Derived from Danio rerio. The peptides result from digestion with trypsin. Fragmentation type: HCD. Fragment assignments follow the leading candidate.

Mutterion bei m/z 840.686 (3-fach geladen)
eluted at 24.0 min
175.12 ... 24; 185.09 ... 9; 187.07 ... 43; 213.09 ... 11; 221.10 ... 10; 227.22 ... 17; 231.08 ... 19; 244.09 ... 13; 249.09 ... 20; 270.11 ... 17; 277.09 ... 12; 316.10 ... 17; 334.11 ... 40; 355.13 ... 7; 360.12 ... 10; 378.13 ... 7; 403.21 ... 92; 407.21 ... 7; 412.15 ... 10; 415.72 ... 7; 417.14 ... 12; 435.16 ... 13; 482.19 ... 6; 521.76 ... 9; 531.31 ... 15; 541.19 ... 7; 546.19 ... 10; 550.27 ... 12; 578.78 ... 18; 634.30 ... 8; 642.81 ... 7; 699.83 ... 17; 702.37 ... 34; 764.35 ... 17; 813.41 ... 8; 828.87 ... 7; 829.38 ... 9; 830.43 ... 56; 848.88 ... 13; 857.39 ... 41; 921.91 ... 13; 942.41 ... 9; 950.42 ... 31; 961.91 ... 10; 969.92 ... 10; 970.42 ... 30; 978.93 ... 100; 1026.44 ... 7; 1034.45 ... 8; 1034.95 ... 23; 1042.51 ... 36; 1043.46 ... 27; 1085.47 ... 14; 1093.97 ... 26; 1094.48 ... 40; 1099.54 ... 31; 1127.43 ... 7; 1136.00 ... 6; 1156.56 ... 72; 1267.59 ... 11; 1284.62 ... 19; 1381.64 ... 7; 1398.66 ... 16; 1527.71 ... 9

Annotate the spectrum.
y1 at 175.12; y3 at 403.21; y4 at 531.31; y6 at 702.37; y7 at 830.43; y7(2+) at 415.72; y9 at 1042.51; y9(2+) at 521.76; y10 at 1099.54; y10(2+) at 550.27; y11 at 1156.56; y11(2+) at 578.78; y12 at 1284.62; y12(2+) at 642.81; y13 at 1398.66; y13(2+) at 699.83; y14 at 1527.71; y14(2+) at 764.35; y15(2+) at 828.87; y16(2+) at 857.39; y17(2+) at 921.91; y18(2+) at 950.42; y19(2+) at 978.93; y20(2+) at 1043.46; y21(2+) at 1093.97; b2 at 187.07; b3 at 334.11; b4 at 435.16; y7-17 at 813.41; y7-17(2+) at 407.21; y12-17 at 1267.59; y12-17(2+) at 634.30; y13-17 at 1381.64; y16-17(2+) at 848.88; y19-18(2+) at 969.92; y19-17(2+) at 970.42; y20-18(2+) at 1034.45; y20-17(2+) at 1034.95; y21-17(2+) at 1085.47; b3-64 at 270.11; b3-18 at 316.10; b4-18 at 417.14; b5-18 at 546.19; int(PD-28) at 185.09; int(PD) at 213.09; int(M[+15.9949]T-28) at 221.10; int(M[+15.9949]T-18) at 231.08; int(EN) at 244.09; int(M[+15.9949]T) at 249.09; int(EM[+15.9949]) at 277.09; int(EM[+15.9949]T-18) at 360.12; int(EM[+15.9949]T) at 378.13; y15(2+) M+1 at 829.38; y21(2+) M+1 at 1094.48

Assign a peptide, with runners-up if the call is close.
GEM[+15.9949]TEGGEGEENQGGPDQGNKPMR
Estimated confidence: secure

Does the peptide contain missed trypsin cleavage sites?
No site was missed.

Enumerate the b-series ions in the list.
b2, b3 and b4.

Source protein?
Y-box-binding protein 1 (ybx1, B5DE31), residues 201 to 224.